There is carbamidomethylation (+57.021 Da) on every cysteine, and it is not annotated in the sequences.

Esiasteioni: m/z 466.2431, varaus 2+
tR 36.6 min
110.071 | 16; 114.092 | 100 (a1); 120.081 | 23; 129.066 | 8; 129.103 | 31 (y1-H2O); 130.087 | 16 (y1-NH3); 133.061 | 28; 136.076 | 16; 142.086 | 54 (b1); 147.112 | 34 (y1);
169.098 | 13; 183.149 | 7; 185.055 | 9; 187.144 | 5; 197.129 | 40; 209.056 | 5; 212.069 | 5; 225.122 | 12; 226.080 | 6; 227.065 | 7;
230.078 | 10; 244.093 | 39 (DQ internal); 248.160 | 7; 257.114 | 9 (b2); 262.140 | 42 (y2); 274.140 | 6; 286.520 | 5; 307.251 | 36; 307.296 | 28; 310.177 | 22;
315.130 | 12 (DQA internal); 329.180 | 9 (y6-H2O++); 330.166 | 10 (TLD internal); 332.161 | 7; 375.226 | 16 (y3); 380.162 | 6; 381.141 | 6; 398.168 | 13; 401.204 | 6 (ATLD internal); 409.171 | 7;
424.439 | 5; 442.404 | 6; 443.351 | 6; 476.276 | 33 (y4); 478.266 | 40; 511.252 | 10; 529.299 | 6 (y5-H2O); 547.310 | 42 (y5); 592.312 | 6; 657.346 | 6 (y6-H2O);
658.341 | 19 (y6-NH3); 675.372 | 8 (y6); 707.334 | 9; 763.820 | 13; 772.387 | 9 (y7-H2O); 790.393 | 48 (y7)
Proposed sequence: (ac)-VDQATLDK - 90%
PTMs: acetylation on the N-terminus; Calculated monoisotopic mass: 930.4658 Da; Cleavages seen: 7 of 7; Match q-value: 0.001; Observed mass: 930.472 Da; Stretches of unproven order: none

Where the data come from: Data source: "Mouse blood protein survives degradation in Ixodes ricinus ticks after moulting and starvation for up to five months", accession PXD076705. Sample organism: Ixodes ricinus. The study asks whether mouse blood proteins taken up by Ixodes ricinus larvae persist through moulting into nymphs and during later starvation, which is relevant to alpha-Gal sensitisation by ticks. Larvae were fed on mice and moulted into nymphs, and pooled nymphs were analysed at 0, 10 and 20 weeks of starvation. Unfed larvae served as the negative control. Sample details: material: whole tick protein extract (pooled ticks). For digestion, trypsin was used. Mass spectrometer Q Exactive HF, fragmentation HCD.